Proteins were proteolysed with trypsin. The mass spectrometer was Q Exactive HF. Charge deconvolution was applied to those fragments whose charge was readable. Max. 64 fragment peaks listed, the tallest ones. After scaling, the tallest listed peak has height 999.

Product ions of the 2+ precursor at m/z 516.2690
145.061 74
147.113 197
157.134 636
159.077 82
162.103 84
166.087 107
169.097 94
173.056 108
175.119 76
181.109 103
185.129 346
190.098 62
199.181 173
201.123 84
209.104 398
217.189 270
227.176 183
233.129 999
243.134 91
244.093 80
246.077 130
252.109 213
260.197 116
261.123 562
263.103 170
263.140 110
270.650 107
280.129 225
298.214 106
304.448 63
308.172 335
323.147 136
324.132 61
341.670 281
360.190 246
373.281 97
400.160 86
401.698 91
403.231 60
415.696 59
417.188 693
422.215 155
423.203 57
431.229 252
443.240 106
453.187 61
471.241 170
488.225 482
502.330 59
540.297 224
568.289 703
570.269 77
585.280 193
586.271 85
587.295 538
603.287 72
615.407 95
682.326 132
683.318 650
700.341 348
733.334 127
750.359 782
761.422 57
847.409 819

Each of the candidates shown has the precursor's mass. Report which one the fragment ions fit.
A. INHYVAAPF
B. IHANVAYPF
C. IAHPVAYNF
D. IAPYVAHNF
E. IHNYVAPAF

(D)

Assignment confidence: 99%
Peak labels: y7 (847.409) | y6 (750.359) | int. PYVAH (568.289) | y3 (417.188) | a2 (157.134) | y5 (587.295) | y4 (488.225) | b2 (185.129) | int. VAH (308.172) | int. APYV (431.229) | int. PYV (360.190) | y2 (280.129) | y2-NH3 (263.103) | int. VAHN (422.215) | int. AHN (323.147) | y6-NH3 (733.334) | y1 (166.087) | y3-NH3 (400.160) | y5-NH3 (570.269) | y7-NH3^2 (415.696)